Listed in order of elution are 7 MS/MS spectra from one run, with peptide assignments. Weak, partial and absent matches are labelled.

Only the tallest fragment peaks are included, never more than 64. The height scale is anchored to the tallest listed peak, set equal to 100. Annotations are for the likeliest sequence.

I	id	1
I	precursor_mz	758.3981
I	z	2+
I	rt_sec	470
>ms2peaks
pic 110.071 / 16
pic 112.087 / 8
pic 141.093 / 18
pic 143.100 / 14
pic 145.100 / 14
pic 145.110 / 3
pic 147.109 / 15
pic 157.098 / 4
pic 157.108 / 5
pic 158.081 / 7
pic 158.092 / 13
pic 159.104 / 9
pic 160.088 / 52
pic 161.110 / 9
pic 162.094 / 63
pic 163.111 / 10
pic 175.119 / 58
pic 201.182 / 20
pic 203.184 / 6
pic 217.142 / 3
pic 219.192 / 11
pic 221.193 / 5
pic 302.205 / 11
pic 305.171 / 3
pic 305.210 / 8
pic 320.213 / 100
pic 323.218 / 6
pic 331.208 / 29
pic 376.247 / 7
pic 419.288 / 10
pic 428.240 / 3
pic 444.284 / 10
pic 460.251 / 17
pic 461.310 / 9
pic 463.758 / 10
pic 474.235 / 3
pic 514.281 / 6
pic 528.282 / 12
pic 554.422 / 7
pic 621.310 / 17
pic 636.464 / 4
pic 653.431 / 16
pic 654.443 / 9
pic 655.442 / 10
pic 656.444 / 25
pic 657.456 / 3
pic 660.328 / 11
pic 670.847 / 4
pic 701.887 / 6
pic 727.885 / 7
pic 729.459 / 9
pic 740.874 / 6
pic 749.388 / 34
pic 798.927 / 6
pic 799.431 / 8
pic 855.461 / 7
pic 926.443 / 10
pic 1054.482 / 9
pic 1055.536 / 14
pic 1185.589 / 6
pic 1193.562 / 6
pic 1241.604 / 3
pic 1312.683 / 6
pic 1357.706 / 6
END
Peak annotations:
  175.119 y1+
  749.388 precursor-NH3++
  331.208 y3+
  621.310 b8++
  460.251 y4+
  110.071 immonium H
  1055.536 b6+
  158.092 y1-NH3+
  528.282 b6++
  660.328 y6+
  463.758 b5++
  926.443 y8+
  1054.482 y9+
  461.310 b1+
  305.210 intact tag
  112.087 immonium R-NH3
  855.461 b4+
  157.108 y1-H2O+
  670.847 b9++
  1241.604 b8+
Sequence: (+304.21)-RQHEAEEGVR isolated at M+1
ID confidence: 0.99
Alternatives: none in contention

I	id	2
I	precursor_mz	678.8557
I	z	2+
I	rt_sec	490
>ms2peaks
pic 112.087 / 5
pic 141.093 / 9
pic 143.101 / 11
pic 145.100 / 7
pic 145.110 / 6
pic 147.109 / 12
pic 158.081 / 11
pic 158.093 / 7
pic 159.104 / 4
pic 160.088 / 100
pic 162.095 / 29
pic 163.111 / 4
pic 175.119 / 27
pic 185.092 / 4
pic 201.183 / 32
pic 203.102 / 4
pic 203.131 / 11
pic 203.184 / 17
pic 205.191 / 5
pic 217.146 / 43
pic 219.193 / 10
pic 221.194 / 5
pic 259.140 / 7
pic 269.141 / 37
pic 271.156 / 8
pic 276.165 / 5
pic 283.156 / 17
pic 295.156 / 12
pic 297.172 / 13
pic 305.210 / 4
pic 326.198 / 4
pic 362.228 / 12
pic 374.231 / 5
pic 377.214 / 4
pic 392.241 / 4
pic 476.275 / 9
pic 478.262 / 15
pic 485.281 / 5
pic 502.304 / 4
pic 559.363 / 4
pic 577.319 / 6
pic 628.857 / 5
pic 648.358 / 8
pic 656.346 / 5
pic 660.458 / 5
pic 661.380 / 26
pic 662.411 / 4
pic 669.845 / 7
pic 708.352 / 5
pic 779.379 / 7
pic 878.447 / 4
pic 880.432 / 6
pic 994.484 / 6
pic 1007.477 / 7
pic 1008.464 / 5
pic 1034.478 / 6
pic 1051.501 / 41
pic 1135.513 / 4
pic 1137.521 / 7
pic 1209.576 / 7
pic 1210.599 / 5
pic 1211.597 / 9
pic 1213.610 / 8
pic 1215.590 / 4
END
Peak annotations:
  175.119 y1+
  478.262 y4+
  362.228 b1+
  295.156 y5-H2O++
  476.275 b2+
  648.358 b4+
  779.379 y7+
  259.140 y2-NH3+
  158.093 y1-NH3+
  669.845 precursor-NH3++
  880.432 y8+
  577.319 b3+
  994.484 y9+
  276.165 y2+
  112.087 immonium R-NH3
  708.352 y6+
  377.214 y3+
  878.447 b6+
  305.210 intact tag
Sequence: (+304.21)-GNTATETTTR isolated at M+1
ID confidence: 0.99
Alternatives: none in contention

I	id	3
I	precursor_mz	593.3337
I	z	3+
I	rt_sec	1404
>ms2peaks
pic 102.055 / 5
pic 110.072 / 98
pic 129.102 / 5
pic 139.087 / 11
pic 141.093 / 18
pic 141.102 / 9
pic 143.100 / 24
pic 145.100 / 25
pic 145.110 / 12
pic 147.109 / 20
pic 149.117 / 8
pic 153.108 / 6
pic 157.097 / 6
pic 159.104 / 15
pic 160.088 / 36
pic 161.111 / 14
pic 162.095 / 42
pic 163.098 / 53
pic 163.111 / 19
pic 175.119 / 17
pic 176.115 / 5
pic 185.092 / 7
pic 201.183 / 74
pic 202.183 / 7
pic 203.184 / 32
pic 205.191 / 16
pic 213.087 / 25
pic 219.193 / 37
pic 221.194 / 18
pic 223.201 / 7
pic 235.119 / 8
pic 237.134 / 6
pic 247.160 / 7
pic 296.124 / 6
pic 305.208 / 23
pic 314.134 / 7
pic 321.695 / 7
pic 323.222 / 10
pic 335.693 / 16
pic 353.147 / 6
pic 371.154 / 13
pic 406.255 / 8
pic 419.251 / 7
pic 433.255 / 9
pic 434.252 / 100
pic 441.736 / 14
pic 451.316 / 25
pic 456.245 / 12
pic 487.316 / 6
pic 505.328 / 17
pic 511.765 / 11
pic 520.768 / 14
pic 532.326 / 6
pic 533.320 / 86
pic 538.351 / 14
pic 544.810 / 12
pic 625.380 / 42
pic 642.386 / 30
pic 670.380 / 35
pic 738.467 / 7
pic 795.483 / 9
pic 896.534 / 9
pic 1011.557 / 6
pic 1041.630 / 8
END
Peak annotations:
  434.252 b1+
  110.072 immonium H
  533.320 b2+
  625.380 y3+
  670.380 b3+
  642.386 a3+
  451.316 y1+
  213.087 PD internal
  505.328 a2+
  335.693 b3++
  441.736 b5++
  520.768 b7++
  538.351 y2+
  371.154 PDTG internal
  511.765 b7-H2O++
  896.534 y6+
  795.483 y5+
  406.255 a1+
  235.119 HP internal
  314.134 PDT internal
  738.467 y4+
  185.092 PD-CO internal
  237.134 VH internal
  296.124 PDT-H2O internal
  1011.557 y7+
Sequence: (+304.21)-Q(+0.98)VHPDTGISSK(+304.21)
ID confidence: 0.99
Alternatives: none in contention

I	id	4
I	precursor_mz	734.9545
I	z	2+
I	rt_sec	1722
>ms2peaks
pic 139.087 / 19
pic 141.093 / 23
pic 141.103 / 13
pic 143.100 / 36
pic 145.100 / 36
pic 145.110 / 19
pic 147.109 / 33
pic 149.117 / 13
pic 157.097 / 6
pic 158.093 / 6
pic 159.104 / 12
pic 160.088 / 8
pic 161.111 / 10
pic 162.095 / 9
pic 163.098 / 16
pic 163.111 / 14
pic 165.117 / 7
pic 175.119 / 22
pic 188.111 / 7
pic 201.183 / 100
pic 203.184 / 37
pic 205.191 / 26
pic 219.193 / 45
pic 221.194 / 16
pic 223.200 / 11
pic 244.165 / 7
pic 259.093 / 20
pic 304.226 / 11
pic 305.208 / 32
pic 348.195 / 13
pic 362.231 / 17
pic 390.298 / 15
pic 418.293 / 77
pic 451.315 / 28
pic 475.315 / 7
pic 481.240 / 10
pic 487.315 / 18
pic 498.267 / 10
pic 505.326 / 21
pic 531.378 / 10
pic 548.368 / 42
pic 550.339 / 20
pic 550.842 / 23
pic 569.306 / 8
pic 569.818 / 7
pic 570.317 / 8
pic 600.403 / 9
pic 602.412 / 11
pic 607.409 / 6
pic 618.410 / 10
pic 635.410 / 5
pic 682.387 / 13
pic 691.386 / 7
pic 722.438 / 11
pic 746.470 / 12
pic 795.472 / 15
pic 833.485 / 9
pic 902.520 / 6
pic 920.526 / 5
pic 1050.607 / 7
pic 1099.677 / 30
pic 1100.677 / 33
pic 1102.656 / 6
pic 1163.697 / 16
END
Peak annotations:
  418.293 b1+
  548.368 y2+
  451.315 y1+
  505.326 b2+
  487.315 b2-H2O+
  390.298 a1+
  746.470 b4+
  722.438 y4+
  618.410 b3+
  600.403 b3-H2O+
  1050.607 y7+
  902.520 b6-H2O+
  920.526 b6+
  635.410 y3+
Sequence: (+304.21)-LSIQSSPK(+304.21) isolated at M+1
ID confidence: 0.99
Alternatives: none in contention

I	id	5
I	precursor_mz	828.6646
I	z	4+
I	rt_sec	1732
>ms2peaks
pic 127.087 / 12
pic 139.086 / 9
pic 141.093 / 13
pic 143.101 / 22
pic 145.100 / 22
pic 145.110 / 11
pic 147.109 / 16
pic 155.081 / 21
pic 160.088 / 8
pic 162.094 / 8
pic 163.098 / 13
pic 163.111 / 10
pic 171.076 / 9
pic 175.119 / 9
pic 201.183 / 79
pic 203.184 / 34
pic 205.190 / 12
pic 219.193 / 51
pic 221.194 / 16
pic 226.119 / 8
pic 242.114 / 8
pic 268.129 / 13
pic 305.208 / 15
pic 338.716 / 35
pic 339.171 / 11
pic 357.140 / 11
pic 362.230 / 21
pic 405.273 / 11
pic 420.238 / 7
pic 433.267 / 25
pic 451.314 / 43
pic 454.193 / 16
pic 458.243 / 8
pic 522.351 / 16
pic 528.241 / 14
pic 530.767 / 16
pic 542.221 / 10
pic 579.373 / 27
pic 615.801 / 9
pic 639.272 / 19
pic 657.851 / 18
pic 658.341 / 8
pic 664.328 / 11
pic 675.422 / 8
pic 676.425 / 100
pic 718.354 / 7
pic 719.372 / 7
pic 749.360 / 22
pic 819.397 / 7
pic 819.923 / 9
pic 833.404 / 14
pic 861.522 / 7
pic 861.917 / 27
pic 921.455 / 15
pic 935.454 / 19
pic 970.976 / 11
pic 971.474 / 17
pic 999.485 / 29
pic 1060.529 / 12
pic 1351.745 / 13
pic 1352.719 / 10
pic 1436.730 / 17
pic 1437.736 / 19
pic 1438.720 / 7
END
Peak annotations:
  676.425 y4+
  451.314 y1+
  338.716 y4++
  999.485 b19++
  579.373 y3+
  861.917 b16++
  433.267 b2+
  749.360 b13++
  362.230 b1+
  155.081 GP internal
  935.454 b17++
  657.851 y11++
  971.474 b18++ isotope
  530.767 b8++
  454.193 PP(+15.99)GAD internal
  522.351 y2+
  305.208 intact tag
  833.404 b15++
  268.129 P(+15.99)GP internal
  1060.529 b8+
  127.087 GP-CO internal
  970.976 b18++
  405.273 a2+
  664.328 b11++
  357.140 AP(+15.99)GD internal
  542.221 P(+15.99)GADGQ internal
  171.076 P(+15.99)G internal
  615.801 b10++
  226.119 QP internal
  242.114 AP(+15.99)G internal
  718.354 b5+
Sequence: (+304.21)-GAP(+15.99)GDRGEP(+15.99)GPP(+15.99)GPAGFAGPP(+15.99)GADGQPGAK(+304.21)
ID confidence: 0.65
Alternatives: none in contention

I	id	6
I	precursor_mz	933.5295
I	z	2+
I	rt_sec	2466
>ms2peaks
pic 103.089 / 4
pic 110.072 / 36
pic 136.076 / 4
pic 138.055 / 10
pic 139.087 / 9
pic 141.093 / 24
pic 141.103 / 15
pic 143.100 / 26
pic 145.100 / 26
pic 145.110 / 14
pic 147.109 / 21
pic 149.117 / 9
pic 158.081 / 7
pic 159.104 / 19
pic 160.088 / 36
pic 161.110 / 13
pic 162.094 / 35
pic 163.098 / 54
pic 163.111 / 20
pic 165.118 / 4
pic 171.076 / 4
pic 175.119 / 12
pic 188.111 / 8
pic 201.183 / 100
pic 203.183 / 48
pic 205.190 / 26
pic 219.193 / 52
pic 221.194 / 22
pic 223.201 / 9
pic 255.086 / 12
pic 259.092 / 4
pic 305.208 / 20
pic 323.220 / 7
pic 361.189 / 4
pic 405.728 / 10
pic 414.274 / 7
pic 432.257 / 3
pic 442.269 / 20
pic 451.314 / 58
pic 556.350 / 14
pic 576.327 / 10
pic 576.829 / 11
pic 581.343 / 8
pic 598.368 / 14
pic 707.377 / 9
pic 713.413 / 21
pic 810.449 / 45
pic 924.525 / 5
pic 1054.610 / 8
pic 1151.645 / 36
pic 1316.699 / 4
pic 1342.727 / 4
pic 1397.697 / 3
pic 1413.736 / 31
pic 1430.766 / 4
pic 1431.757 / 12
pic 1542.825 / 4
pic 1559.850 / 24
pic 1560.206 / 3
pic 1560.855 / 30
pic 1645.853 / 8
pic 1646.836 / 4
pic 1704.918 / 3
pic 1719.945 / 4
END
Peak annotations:
  451.314 y1+
  810.449 b4+
  1151.645 b7+
  110.072 immonium H
  1413.736 b9+
  713.413 y3+
  442.269 b1+
  598.368 b2+
  576.829 b7++ isotope
  576.327 b7++
  707.377 b9++
  1054.610 y6+
  581.343 b2-NH3+
  414.274 a1+
Sequence: (+304.21)-HRPDLIDFDK(+304.21) isolated at M+2
ID confidence: 0.95
Alternatives: none in contention

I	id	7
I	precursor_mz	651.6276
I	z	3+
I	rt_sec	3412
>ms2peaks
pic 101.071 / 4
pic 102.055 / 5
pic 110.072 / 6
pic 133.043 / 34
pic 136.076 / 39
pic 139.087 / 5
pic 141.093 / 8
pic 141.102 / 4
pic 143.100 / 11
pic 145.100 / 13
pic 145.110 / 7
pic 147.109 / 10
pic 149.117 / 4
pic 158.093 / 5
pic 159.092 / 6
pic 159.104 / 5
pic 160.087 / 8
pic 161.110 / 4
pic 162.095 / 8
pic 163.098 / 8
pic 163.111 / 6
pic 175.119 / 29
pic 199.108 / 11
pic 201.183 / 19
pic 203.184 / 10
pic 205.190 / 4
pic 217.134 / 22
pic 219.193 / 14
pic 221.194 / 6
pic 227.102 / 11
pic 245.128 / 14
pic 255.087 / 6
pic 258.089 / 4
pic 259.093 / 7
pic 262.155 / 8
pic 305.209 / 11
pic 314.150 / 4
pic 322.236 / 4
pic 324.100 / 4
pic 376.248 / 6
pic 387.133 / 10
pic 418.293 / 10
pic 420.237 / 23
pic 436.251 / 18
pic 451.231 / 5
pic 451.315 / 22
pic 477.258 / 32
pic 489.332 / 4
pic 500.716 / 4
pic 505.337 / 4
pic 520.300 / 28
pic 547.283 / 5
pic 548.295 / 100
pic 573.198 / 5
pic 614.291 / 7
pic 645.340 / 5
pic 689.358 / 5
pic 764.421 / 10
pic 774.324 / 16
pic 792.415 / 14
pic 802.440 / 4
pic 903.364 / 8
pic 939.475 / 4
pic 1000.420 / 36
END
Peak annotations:
  548.295 b3+
  136.076 immonium Y
  1000.420 y7+
  133.043 immonium C(cam)
  477.258 b2+
  175.119 y1+
  520.300 a3+
  420.237 b1+
  217.134 PF-CO internal
  774.324 y5+
  245.128 PF internal
  792.415 b5+
  227.102 PE internal
  199.108 PE-CO internal
  305.209 intact tag
  387.133 C(+57.02)PE internal
  764.421 a5+
  903.364 y6+
  614.291 y4+
  158.093 y1-NH3+
  102.055 immonium E
  451.231 y3+
  645.340 b4+
  500.716 y7++
  258.089 C(+57.02)P internal
  324.100 C(+57.02)Y internal
Sequence: (+304.21)-DGAPFC(+57.02)PEC(+57.02)YFER isolated at M+1
ID confidence: 0.99
Alternatives: none in contention

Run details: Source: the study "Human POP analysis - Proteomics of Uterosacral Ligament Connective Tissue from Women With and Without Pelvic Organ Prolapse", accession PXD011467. The sample analysed here came from Homo sapiens. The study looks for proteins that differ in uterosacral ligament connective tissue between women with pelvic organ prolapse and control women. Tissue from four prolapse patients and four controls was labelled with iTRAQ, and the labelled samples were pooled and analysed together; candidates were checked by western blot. Recorded for this sample: material: uterosacral ligament connective tissue. Protein digestion was performed with trypsin. The mass spectrometer used for acquisition was Q Exactive.